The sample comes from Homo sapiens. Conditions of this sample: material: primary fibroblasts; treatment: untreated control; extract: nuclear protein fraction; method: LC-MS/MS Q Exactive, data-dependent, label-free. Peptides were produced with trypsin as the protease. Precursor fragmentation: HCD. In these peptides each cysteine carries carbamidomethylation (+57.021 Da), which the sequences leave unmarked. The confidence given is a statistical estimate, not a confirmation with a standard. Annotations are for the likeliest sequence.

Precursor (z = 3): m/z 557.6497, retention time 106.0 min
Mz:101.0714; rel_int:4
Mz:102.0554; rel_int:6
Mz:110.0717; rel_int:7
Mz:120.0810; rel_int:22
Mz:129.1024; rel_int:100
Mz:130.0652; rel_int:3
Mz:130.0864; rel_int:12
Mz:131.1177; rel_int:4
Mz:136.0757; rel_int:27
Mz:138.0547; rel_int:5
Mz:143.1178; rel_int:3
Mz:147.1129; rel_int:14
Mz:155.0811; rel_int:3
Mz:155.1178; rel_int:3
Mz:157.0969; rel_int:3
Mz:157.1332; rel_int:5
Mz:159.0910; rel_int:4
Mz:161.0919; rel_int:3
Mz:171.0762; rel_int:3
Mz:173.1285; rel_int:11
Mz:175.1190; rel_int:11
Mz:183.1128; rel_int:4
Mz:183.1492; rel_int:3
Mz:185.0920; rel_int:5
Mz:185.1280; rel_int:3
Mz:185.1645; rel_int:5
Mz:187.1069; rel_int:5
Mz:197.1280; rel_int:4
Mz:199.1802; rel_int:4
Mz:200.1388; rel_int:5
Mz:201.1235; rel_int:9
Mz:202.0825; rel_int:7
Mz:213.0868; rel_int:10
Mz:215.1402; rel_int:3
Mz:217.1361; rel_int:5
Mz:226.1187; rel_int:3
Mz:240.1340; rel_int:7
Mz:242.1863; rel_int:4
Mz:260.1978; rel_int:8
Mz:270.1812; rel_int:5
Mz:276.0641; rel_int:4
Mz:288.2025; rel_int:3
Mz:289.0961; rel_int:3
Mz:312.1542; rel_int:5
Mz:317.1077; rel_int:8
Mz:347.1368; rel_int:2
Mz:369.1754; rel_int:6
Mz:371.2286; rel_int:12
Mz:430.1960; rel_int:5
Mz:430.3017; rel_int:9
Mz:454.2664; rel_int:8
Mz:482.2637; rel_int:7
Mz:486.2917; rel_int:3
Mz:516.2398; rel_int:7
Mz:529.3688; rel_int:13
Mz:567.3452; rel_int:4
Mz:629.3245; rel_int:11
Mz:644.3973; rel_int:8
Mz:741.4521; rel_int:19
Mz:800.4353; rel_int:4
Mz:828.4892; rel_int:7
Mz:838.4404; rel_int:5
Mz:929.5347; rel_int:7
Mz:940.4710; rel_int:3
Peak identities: y1+ +K (147.11) | y2+ +L (260.20) | y4+ +GL (430.30) | y5+ +V (529.37) | y6+ +D (644.40) | y7+ +P (741.45) | y7++ (371.23) | y8+ +S (828.49) | y9+ +T (929.53) | b2+ +AK (200.14) | b5+ +NSD (516.24) | b6+ +L (629.32) | y1-H2O+ (129.10) | y1-NH3+ (130.09) | y2-H2O+ (242.19) | b2-NH3+ (183.11) | internal VGL (270.18) | internal PDV (312.15) | internal NSD (317.11) | internal PDVG (369.18) | internal NSDL (430.20) | internal PDVGL (482.26)
Best candidate: AKNSDLLTSPDVGLLK
Confidence: near certain, 99%
Alternatives: n/a
Modified residues: none | Theoretical neutral mass: 1669.9251 Da | Intensity explained: 53% | Backbone bonds with an ion: 11 of 15 | From protein: Transcription factor Jun (JUN, P05412) | Residues: 55-70 | Measured neutral mass: 1669.927 Da